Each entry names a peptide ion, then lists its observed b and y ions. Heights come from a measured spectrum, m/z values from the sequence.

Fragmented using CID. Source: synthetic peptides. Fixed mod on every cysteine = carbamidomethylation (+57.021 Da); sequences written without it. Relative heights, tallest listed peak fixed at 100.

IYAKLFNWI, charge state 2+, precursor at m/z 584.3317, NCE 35
277.155 / 14 (b2), 295.189 / 2 (b5^2), 318.181 / 7 (y2), 348.192 / 7 (b3),
368.723 / 9 (b6^2), 410.739 / 1 (y6^2), 432.224 / 12 (y3), 446.258 / 1 (y7^2),
476.287 / 7 (b4), 518.784 / 100 (b8^2), 527.790 / 10 (y8^2), 589.371 / 2 (b5),
692.377 / 4 (y5), 736.439 / 21 (b6), 820.472 / 5 (y6), 850.482 / 23 (b7),
891.509 / 40 (y7), 1036.562 / 15 (b8), 1054.572 / 4 (y8)

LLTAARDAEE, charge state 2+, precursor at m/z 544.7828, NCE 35
227.175 / 24 (b2), 277.103 / 5 (y2), 310.138 / 2 (y5^2), 313.703 / 1 (b6^2),
328.223 / 8 (b3), 348.140 / 1 (y3), 371.216 / 2 (b7^2), 381.175 / 6 (y7^2),
399.260 / 5 (b4), 431.699 / 14 (y8^2), 463.167 / 11 (y4), 470.297 / 13 (b5),
471.256 / 23 (b9^2), 488.241 / 4 (y9^2), 619.268 / 10 (y5), 626.398 / 7 (b6),
690.305 / 20 (y6), 741.425 / 3 (b7), 761.342 / 17 (y7), 812.462 / 23 (b8),
862.390 / 100 (y8), 941.505 / 39 (b9), 975.474 / 3 (y9)

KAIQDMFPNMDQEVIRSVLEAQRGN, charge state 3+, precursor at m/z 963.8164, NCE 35
313.223 / 2 (b3), 441.282 / 2 (b4), 545.279 / 7 (y5), 556.309 / 9 (b5),
565.307 / 1 (y10^2), 621.849 / 1 (y11^2), 646.294 / 2 (b11^2), 671.383 / 6 (y12^2),
674.322 / 2 (y6), 687.349 / 6 (b6), 710.323 / 1 (b12^2), 735.905 / 3 (y13^2),
774.845 / 2 (b13^2), 787.406 / 5 (y7), 799.934 / 26 (y14^2), 824.379 / 3 (b14^2),
834.418 / 17 (b7), 857.448 / 6 (y15^2), 886.474 / 4 (y8), 922.968 / 7 (y16^2),
931.471 / 6 (b8), 973.506 / 4 (y9), 979.989 / 4 (y17^2), 1002.487 / 1 (b17^2),
1028.516 / 100 (y18^2), 1045.514 / 3 (b9), 1052.022 / 4 (b18^2), 1102.050 / 47 (y19^2),
1108.564 / 4 (b19^2), 1129.607 / 1 (y10), 1167.570 / 50 (y20^2), 1173.085 / 8 (b20^2),
1176.554 / 2 (b10), 1208.604 / 6 (b21^2), 1225.084 / 34 (y21^2), 1242.691 / 1 (y11),
1272.633 / 12 (b22^2), 1289.113 / 19 (y22^2), 1291.581 / 12 (b11), 1341.760 / 1 (y12),
1345.655 / 16 (y23^2), 1379.194 / 1 (b24^2), 1381.173 / 18 (y24^2), 1598.861 / 1 (y14)

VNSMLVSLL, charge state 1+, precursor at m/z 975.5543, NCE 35
332.218 / 1 (y3), 431.286 / 3 (y4), 544.370 / 3 (y5), 545.275 / 13 (b5),
644.344 / 27 (b6), 675.411 / 2 (y6), 731.376 / 8 (b7), 762.443 / 4 (y7),
844.460 / 100 (b8), 876.486 / 2 (y8)

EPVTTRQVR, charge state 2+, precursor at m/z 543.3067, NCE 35
175.119 / 2 (y1), 227.103 / 15 (b2), 342.687 / 2 (b6^2), 430.259 / 12 (y7^2),
456.251 / 9 (b8^2), 478.785 / 1 (y8^2), 528.266 / 3 (b5), 859.511 / 100 (y7),
911.495 / 1 (b8), 956.564 / 1 (y8)

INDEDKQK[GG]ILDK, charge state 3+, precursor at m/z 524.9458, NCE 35
228.134 / 10 (b2), 262.140 / 5 (y2), 343.161 / 4 (b3), 365.727 / 2 (y5^2),
375.224 / 7 (y3), 429.756 / 2 (y6^2), 472.204 / 2 (b4), 488.308 / 10 (y4),
493.803 / 13 (y7^2), 543.265 / 4 (b8^2), 551.317 / 12 (y8^2), 587.231 / 3 (b5),
599.807 / 3 (b9^2), 615.838 / 18 (y9^2), 656.349 / 6 (b10^2), 673.352 / 95 (y10^2),
713.862 / 11 (b11^2), 715.326 / 2 (b6), 730.446 / 100 (y5), 858.504 / 2 (y6)

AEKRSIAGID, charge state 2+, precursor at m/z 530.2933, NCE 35
201.087 / 5 (b2), 247.129 / 5 (y2), 304.150 / 1 (y3), 329.182 / 4 (b3),
343.203 / 3 (b6^2), 375.187 / 5 (y4), 378.722 / 9 (b7^2), 407.233 / 6 (b8^2),
430.253 / 96 (y8^2), 463.775 / 100 (b9^2), 485.283 / 10 (b4), 494.775 / 4 (y9^2),
572.315 / 3 (b5), 685.399 / 18 (b6), 731.405 / 6 (y7), 756.436 / 26 (b7),
813.458 / 12 (b8), 859.500 / 4 (y8), 926.542 / 1 (b9)

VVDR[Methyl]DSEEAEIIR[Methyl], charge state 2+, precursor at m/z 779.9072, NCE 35
302.219 / 2 (y2), 415.303 / 15 (y3), 472.720 / 1 (b8^2), 480.753 / 2 (y8^2),
484.288 / 92 (b4), 508.238 / 5 (b9^2), 544.345 / 3 (y4), 572.759 / 8 (b10^2),
599.315 / 84 (b5), 615.382 / 34 (y5), 623.325 / 9 (y10^2), 680.839 / 7 (y11^2),
686.347 / 4 (b6), 744.425 / 25 (y6), 815.389 / 14 (b7), 873.468 / 4 (y7),
944.432 / 28 (b8), 960.500 / 97 (y8), 1015.469 / 4 (b9), 1075.527 / 100 (y9),
1144.512 / 31 (b10), 1257.596 / 17 (b11), 1370.680 / 27 (b12)

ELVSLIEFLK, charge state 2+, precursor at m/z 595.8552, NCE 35
243.134 / 19 (b2), 260.197 / 6 (y2), 325.200 / 3 (y5^2), 342.202 / 10 (b3),
407.265 / 22 (y3), 425.258 / 5 (y7^2), 429.234 / 4 (b4), 474.792 / 19 (y8^2),
531.334 / 3 (y9^2), 536.308 / 100 (y4), 542.318 / 7 (b5), 649.392 / 89 (y5),
655.403 / 10 (b6), 762.476 / 35 (y6), 784.445 / 4 (b7), 849.508 / 77 (y7),
931.513 / 3 (b8), 948.576 / 29 (y8), 1044.598 / 11 (b9), 1061.661 / 2 (y9)